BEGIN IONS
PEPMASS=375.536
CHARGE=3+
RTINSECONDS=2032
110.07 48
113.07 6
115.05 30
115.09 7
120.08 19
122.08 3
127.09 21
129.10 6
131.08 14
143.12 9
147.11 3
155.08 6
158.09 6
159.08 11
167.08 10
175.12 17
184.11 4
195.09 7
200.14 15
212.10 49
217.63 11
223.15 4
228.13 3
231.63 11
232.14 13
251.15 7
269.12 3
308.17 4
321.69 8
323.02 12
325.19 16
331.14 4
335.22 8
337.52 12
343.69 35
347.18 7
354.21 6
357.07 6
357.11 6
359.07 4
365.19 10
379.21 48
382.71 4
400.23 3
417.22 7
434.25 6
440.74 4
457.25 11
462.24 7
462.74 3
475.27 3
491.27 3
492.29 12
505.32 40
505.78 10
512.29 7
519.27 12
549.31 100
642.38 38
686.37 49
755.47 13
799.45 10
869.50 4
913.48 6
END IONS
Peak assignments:
175.12 y1
462.74 y7^2+
686.37 b6
343.69 b6^2+
158.09 y1-NH3
Putative peptide: ISDEKLTYR [fair]
Measured neutral mass: 1123.586 Da

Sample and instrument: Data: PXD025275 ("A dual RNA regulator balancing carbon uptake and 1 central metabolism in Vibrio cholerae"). Biological source: Vibrio cholerae O1 biovar El Tor str. N16961. Sample conditions: material: cell lysate immunoprecipitate; genotype: wild type with empty vector control; treatment: anti-FLAG pull-down; medium: LB; time: mid-log phase. The digest was prepared with trypsin. The peptide ions were fragmented by HCD; the mass spectrometer was Q Exactive Plus.